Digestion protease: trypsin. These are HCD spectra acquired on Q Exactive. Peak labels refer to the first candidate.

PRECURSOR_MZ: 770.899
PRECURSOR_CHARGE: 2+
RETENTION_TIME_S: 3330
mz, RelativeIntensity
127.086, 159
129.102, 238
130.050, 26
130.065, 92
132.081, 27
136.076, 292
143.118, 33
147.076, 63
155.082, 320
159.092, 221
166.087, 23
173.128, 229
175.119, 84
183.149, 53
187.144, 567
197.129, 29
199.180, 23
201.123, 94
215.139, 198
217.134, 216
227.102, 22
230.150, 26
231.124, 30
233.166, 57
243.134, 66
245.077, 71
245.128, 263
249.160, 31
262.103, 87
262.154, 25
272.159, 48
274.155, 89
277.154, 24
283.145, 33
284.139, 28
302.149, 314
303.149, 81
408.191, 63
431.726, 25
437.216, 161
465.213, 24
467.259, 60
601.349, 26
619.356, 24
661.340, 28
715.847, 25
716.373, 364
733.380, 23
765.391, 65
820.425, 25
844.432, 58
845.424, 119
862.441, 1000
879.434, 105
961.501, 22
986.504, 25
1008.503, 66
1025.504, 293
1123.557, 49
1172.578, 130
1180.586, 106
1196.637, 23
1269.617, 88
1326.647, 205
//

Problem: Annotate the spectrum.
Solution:
ion	m/z
y_1	147.08
y_2	262.10
y_6	765.39
y_7	862.44
y_7(2+)	431.73
y_8	1025.50
y_9	1172.58
y_10	1269.62
y_11	1326.65
b_2	215.14
b_3	272.16
y_1-17	130.05
y_2-17	245.08
y_7-18	844.43
b_2-18	197.13
b_6-18	661.34
b_8-18	845.42
a_2	187.14
int. GP-28	127.09
int. GP	155.08
int. PF-28	217.13
int. PF	245.13
int. GPF	302.15
int. PFY	408.19
int. GPFY	465.21
int. PSRLF	601.35
int. PSRLFD	716.37
Y immonium	136.08

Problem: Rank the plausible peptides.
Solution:
* TLGPFYPSRLFDQ - very strong

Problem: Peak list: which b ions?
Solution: b2 and b3.